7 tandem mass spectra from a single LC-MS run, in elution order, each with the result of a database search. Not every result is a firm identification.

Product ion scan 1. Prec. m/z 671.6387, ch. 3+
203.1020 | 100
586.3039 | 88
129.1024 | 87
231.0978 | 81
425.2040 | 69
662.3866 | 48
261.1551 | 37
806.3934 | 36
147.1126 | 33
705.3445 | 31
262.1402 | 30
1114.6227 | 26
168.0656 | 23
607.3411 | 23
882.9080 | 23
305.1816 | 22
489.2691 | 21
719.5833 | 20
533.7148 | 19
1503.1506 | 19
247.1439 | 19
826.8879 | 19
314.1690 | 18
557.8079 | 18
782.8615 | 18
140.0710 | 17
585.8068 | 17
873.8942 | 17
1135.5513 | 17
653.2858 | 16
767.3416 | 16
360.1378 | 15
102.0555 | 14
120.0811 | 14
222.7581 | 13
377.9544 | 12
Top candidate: TEEATTDESK[GG]TSEEVNK via the M+1 peak (very strong)
Fragment ions: 203.1020 (a2) | 129.1024 (y1-H2O) | 231.0978 (b2) | 261.1551 (y2) | 806.3934 (y7) | 147.1126 (y1) | 705.3445 (y6) | 882.9080 (y15-NH3 2+) | 489.2691 (y4) | 826.8879 (y14 2+) | 782.8615 (y13-NH3 2+) | 1135.5513 (y9) | 360.1378 (b3) | 102.0555 (immonium E)

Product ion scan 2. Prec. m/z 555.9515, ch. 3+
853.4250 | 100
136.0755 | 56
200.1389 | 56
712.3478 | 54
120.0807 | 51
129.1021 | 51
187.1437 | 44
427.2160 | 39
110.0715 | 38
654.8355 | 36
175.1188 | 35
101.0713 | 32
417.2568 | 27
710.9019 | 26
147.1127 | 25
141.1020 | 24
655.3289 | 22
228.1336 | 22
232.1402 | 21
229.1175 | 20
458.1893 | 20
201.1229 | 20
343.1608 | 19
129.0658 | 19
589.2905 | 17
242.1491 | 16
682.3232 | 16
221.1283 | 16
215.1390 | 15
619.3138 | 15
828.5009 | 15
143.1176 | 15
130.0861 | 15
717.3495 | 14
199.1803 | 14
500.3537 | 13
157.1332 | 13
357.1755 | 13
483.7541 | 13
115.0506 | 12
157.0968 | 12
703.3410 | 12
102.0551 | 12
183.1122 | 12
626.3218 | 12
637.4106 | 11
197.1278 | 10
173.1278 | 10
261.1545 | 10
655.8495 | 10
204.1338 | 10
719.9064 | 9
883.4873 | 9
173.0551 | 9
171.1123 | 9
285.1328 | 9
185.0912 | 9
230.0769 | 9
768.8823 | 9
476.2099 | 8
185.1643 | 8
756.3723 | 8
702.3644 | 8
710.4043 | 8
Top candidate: GALDGGLDIPHSDK[GG]R via the M+1 peak (very strong)
Fragment ions: 853.4250 (y6) | 712.3478 (y12 2+) | 427.2160 (y6 2+) | 110.0715 (immonium H) | 654.8355 (y11 2+) | 175.1188 (y1) | 101.0713 (a2) | 417.2568 (y2) | 228.1336 (int GGL) | 343.1608 (int LDGG) | 129.0658 (b2) | 242.1491 (b3) | 619.3138 (y4) | 357.1755 (b4) | 483.7541 (y7 2+) | 703.3410 (y12-H2O 2+) | 626.3218 (y10 2+) | 230.0769 (int DGG) | 768.8823 (y13 2+) | 756.3723 (y5)

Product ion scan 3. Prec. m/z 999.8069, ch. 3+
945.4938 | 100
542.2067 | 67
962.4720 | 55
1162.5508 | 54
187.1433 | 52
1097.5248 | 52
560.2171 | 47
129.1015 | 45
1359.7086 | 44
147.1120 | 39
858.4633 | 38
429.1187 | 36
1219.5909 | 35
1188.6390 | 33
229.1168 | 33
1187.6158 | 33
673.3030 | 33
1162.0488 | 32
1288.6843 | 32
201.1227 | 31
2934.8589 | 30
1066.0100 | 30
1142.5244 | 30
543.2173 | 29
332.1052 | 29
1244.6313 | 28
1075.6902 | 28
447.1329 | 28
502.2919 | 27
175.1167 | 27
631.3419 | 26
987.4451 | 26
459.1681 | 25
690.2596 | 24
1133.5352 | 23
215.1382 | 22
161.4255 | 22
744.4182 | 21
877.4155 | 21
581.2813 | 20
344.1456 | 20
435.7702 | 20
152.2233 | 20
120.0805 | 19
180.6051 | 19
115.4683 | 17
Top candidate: IDDDTLEGDVSTM[Oxidation]DLATK[GG]SNLENLQK via the M+2 peak (very strong)
Fragment ions: 945.4938 (y8) | 542.2067 (b5-H2O) | 1162.5508 (y20 2+ 13C) | 187.1433 (int TL-CO) | 1097.5248 (y19 2+) | 560.2171 (b5) | 129.1015 (y1-H2O) | 1359.7086 (y11) | 147.1120 (y1) | 858.4633 (y7) | 229.1168 (b2) | 1187.6158 (y9) | 673.3030 (b6) | 1162.0488 (y20 2+) | 1288.6843 (y10) | 201.1227 (a2) | 332.1052 (int DDT) | 447.1329 (int DDDT) | 502.2919 (y4) | 631.3419 (y5) | 459.1681 (b4) | 215.1382 (int TL) | 744.4182 (y6) | 344.1456 (b3)

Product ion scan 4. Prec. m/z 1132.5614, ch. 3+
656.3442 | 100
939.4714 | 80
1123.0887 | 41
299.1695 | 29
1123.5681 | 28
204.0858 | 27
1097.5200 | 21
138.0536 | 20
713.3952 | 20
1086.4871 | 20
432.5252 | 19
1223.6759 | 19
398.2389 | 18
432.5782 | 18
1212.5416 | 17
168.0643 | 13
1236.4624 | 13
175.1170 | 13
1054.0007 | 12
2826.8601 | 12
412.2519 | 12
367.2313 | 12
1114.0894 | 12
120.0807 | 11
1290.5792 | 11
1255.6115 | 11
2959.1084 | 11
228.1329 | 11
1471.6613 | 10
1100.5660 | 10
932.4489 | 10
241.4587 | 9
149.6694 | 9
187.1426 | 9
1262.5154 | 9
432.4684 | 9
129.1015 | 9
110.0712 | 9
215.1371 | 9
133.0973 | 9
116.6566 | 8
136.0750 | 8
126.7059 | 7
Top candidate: INALVATAQK[GG]VPEEGWTMQDGTPWPGNNVR via the M+2 peak (weak)
Fragment ions: 656.3442 (y6) | 939.4714 (y8) | 299.1695 (b3) | 398.2389 (int NALV) | 175.1170 (y1) | 412.2519 (b4) | 228.1329 (b2) | 1471.6613 (y13)

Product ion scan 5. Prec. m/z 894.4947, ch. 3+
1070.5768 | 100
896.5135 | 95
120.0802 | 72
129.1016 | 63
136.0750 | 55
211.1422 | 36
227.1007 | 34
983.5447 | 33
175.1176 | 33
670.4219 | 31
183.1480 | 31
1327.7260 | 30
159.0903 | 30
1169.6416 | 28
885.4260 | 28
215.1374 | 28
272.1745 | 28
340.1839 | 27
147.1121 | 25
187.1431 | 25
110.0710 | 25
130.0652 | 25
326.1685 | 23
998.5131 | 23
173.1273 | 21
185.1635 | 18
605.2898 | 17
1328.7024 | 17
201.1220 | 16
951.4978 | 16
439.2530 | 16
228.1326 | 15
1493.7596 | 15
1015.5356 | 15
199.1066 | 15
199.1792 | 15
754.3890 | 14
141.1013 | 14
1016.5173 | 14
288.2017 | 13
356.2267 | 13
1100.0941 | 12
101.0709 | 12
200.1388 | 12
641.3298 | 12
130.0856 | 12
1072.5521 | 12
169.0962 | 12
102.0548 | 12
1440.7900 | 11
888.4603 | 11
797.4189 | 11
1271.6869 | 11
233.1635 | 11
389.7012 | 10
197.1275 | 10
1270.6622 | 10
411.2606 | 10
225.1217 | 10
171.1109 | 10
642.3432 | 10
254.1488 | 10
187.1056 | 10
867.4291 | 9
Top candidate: LPEVSLDMLK[GG]LGTVSSPEPISVVR via the M+1 peak (very strong)
Fragment ions: 1070.5768 (y10) | 896.5135 (y8) | 211.1422 (b2) | 983.5447 (y9) | 175.1176 (y1) | 670.4219 (y6) | 183.1480 (a2) | 1169.6416 (y11) | 885.4260 (b8) | 340.1839 (b3) | 326.1685 (int PEV) | 998.5131 (b9) | 439.2530 (b4) | 754.3890 (b7) | 356.2267 (y3-NH3) | 102.0548 (immonium E) | 1440.7900 (y14) | 797.4189 (b14-NH3 2+) | 867.4291 (b8-H2O)

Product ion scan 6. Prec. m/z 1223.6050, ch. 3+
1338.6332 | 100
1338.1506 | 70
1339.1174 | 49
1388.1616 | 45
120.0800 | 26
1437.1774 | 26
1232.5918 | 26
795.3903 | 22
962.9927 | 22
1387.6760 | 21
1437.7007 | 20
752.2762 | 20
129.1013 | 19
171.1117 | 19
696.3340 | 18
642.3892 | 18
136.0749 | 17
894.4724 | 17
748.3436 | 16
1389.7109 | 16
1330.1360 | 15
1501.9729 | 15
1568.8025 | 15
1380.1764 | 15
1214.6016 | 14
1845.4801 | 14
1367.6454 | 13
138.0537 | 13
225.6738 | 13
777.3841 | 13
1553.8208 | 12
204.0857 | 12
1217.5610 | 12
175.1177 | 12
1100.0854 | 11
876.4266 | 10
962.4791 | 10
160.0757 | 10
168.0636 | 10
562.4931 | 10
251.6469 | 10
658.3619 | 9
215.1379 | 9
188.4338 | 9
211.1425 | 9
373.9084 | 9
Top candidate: VAASGFYVVVPDYFGGDPYNPSNQ[Deamidated]DRPIPVWIK (very weak); else VAASGFYVVVPDYFGGDPYNPSN[Deamidated]QDRPIPVWIK (very weak); else VAASGFYVVVPDYFGGDPYN[Deamidated]PSNQDRPIPVWIK (very weak)
Fragment ions under the best match: 1338.6332 (y23 2+) | 1388.1616 (y24 2+) | 120.0800 (immonium F) | 1232.5918 (y21 2+) | 795.3903 (b8) | 962.9927 (y16 2+) | 1437.7007 (y25 2+) | 129.1013 (y1-H2O) | 171.1117 (b2) | 696.3340 (b7) | 642.3892 (y5) | 136.0749 (immonium Y) | 894.4724 (b9) | 1330.1360 (y23-NH3 2+) | 777.3841 (b8-H2O) | 211.1425 (int PI)

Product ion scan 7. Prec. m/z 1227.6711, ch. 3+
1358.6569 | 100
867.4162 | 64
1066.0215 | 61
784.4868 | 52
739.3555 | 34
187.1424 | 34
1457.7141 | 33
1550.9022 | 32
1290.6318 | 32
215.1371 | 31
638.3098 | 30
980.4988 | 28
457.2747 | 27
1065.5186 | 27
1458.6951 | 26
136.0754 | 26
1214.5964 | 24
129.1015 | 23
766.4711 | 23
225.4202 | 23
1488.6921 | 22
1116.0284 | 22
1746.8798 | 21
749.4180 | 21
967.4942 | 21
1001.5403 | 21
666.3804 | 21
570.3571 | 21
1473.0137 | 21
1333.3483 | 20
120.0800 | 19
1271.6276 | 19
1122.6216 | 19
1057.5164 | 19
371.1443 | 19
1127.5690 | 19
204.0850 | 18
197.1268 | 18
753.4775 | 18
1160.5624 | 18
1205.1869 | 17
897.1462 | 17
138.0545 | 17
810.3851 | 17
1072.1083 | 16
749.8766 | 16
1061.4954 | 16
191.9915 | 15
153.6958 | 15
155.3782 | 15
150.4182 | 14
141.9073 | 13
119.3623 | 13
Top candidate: TILTK[GG]IPDNIILTPVTGNGFVSGSFIGATFEQSK via the M+1 peak (weak); else TILTK[GG]IPDNIILTPVTGN[Deamidated]GFVSGSFIGATFEQSK (very weak)
Fragment ions under the best match: 1358.6569 (y13) | 867.4162 (y8) | 1066.0215 (y21 2+ 13C) | 784.4868 (b6) | 739.3555 (y6) | 187.1424 (a2) | 1457.7141 (y14) | 1550.9022 (b13) | 215.1371 (b2) | 638.3098 (y5) | 980.4988 (y9) | 457.2747 (int LTK[GG]) | 1065.5186 (y21 2+) | 1214.5964 (y11) | 129.1015 (y1-H2O) | 766.4711 (b6-H2O) | 666.3804 (int PDNIIL) | 570.3571 (int ILTK[GG]) | 120.0800 (immonium F) | 1271.6276 (y12) | 1127.5690 (y10) | 197.1268 (b2-H2O) | 810.3851 (y7)

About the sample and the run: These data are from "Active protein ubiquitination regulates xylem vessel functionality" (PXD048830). Organism of origin: Arabidopsis thaliana. The sample: material: seedling; treatment: dexamethasone (DEX); dose: 10 uM; time: 6 h; medium: Murashige and Skoog medium; extract: ubiquitin remnant (K-ε-GG) peptide immunoprecipitation. Enzyme used for proteolysis: trypsin. Instrument used: Q Exactive Plus. Fragmentation used: HCD.